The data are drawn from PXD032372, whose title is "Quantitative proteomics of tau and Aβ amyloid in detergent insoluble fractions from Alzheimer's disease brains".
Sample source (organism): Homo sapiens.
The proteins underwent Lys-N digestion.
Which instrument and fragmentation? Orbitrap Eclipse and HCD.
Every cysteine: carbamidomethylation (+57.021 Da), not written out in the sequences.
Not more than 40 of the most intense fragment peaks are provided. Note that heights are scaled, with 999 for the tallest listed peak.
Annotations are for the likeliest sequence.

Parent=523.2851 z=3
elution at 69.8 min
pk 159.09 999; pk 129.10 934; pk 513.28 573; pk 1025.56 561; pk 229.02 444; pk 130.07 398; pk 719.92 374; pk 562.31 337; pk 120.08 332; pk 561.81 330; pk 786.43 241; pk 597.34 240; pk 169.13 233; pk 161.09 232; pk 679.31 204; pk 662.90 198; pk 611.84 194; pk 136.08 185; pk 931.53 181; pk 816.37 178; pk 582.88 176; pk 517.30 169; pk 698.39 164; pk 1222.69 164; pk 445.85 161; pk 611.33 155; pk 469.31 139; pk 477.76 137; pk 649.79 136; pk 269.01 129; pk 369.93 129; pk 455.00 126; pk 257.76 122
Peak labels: 161.09 -> y2 +AA, 786.43 -> b6, 477.76 -> b8++ +PA, 1025.56 -> b9 +A, 513.28 -> b9++, 561.81 -> b10++ +P, 159.09 -> imm W, 562.31 -> b10++ M+1
Suggested sequence: KCLRLDPAAPVWAA
ID confidence: 90%
Calculated mass: 1566.8341 Da
Error: -0.4 ppm
Intensity explained: 37%
Bonds covered: 5 of 13
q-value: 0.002
Organism: Homo sapiens
Order taken from the database: K1-D6, P7-A8, V11-W12